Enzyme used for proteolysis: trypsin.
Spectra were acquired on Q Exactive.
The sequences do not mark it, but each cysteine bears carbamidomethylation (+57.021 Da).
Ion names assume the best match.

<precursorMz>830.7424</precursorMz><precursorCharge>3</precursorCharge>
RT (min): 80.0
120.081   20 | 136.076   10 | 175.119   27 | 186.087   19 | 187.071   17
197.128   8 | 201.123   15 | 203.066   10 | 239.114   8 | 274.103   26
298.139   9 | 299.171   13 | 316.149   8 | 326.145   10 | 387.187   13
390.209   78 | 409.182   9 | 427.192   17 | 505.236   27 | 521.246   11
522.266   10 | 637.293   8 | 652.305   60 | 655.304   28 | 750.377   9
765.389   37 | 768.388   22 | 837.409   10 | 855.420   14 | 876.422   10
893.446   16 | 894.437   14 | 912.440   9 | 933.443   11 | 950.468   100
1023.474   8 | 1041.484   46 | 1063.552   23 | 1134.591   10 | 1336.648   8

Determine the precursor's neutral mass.
It comes to 2489.205 Da, via (m/z − 1.00728) × 3.

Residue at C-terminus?
Arginine, written R.

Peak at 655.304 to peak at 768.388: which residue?
A gap of 113.084 fits leucine or isoleucine (L/I), residue mass 113.084.

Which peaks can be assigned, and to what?
120.081 imm. F | 175.119 y1 | 186.087 int. GQ | 187.071 int. GE | 201.123 int. LS | 203.066 int. SD | 239.114 int. TH | 274.103 int. SGE | 298.139 int. DLS-H2O | 299.171 int. LGQ | 316.149 int. DLS | 326.145 b3 | 387.187 int. LSGE | 390.209 y3 | 409.182 b4-H2O | 427.192 b4 | 505.236 y4 | 521.246 b10++ | 522.266 b5-H2O | 637.293 b6-H2O | 652.305 y5 | 655.304 b6 | 750.377 b7-H2O | 765.389 y6 | 768.388 b7 | 837.409 b8-H2O | 855.420 b8 | 876.422 y7-NH3 | 893.446 y7 | 894.437 b9-H2O | 912.440 b9 | 933.443 y8-NH3 | 950.468 y8 | 1023.474 b10-H2O | 1041.484 b10 | 1063.552 y9 | 1134.591 y10 | 1336.648 y12

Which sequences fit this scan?
STHTLDLSGELSDALGQIFDSQR, almost certain, 99%

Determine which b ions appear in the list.
b3, b4, b6, b7, b8, b9 and b10.

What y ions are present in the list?
y1, y3, y4, y5, y6, y7, y8, y9, y10 and y12.

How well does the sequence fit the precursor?
Calculated m/z 830.7417 implies an error of +0.8 ppm.